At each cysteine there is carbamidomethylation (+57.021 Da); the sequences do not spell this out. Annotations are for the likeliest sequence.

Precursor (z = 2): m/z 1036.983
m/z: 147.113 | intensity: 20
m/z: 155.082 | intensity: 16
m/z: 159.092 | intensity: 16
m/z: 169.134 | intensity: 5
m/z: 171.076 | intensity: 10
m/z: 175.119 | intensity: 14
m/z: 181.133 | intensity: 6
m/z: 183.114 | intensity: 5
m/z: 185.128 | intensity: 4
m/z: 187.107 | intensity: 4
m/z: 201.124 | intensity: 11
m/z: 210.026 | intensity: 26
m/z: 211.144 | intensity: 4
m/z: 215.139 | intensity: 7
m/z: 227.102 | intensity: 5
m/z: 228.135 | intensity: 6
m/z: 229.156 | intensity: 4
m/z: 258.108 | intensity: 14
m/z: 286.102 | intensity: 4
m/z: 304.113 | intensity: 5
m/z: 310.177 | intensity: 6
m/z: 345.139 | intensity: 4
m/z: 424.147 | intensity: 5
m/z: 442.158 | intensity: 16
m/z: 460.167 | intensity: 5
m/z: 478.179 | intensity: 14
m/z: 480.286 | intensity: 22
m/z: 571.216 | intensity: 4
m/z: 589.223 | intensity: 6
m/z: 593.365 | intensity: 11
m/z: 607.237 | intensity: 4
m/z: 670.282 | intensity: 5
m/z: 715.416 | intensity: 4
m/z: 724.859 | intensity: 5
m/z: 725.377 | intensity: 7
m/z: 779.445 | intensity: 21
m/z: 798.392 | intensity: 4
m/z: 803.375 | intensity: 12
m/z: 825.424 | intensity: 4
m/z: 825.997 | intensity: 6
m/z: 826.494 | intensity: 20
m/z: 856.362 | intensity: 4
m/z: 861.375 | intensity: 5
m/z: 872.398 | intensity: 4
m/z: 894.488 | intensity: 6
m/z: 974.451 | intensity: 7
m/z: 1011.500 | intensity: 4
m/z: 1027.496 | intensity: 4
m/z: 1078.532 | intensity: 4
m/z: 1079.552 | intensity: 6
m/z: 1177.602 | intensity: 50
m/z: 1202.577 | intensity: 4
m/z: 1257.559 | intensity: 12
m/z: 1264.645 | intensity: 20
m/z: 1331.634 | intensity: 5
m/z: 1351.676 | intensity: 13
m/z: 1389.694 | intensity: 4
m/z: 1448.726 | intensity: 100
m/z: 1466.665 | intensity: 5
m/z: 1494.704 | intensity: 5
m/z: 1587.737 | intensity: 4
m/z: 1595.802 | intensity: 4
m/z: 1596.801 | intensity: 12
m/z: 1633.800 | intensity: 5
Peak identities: 147.113 (y1 +K); 310.177 (y2 +Y); 480.286 (y4 +GL); 593.365 (y5 +I); 779.445 (y6 +W); 894.488 (y7 +D); 1177.602 (y9 +PW); 1264.645 (y10 +S); 1351.676 (y11 +S); 1448.726 (y12 +P); 724.859 (y12 2+); 1595.802 (y13 +F); 798.392 (y13 2+); 478.179 (b5); 258.108 (b3-H2O); 345.139 (b4-H2O); 460.167 (b5-H2O); 607.237 (b6-H2O); 286.102 (int TSD-H2O); 304.113 (int TSD); 670.282 (int PSSPWD); 159.092 (imm(W))
Top hit: SSTSDFPSSPWDWIGLYK (99%)
Explained intensity: 54% | Organism: Homo sapiens | Precursor neutral mass: 2071.951 Da

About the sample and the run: In terms of species, the sample is from Homo sapiens. Sample conditions: material: lung tissue; clinical group: lung adenocarcinoma tumor; method: nanoLC-MS/MS, Q Exactive Plus, data-dependent, label-free. Fragmentation by HCD.